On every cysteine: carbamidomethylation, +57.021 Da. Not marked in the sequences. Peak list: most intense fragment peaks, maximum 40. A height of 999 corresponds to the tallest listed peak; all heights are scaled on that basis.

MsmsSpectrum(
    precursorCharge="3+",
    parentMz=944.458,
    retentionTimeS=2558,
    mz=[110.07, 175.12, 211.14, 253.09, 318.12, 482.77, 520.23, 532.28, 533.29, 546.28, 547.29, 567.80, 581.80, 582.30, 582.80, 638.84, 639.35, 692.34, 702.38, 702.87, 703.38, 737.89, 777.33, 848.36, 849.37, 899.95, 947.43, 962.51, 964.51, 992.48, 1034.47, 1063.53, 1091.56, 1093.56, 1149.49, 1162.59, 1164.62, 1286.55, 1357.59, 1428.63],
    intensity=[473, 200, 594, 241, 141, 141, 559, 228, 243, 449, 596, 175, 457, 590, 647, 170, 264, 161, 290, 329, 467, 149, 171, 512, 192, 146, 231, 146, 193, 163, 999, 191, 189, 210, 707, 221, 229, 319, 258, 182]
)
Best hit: [+28.0313]-AK[+28.0313]CFEK[+28.0313]NEAIQAAHDSVAQEGQCR (90%)
Molecular formula: C118H191N37O40S2
Theoretical neutral mass: 2830.3490 Da
Explained intensity: 71%
Backbone bonds with an ion: 14 of 23
Source protein: Ubiquitin carboxyl-terminal hydrolase isozyme L1 (Uchl1, Q9R0P9)
Organism: Mus musculus
Fragment matches:
110.07,H immonium
175.12,y1
253.09,internal HD
318.12,y2-NH3
520.23,y4
546.28,b8++
547.29,internal FEK[+28.0313]N
581.80,b9++
582.30,b9++ 13C
582.80,b9++ 13C2
692.34,b5
702.38,b11++
737.89,b12++
777.33,y6
848.36,y7
947.43,y8
962.51,b7
992.48,b17++
1034.47,y9
1091.56,b8
1149.49,y10
1162.59,b9
1286.55,y11
1357.59,y12
1428.63,y13

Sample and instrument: The material is from Mus musculus. The sample: strain: C57BL/6; material: primary cortical neurons (embryonic, 7 days in vitro); medium: neurobasal medium with B27; extract: N-terminal peptide enrichment (TAILS); fraction: fraction 2. The digesting enzyme was trypsin. Peptides were fragmented with HCD and the spectra were recorded on LTQ Orbitrap.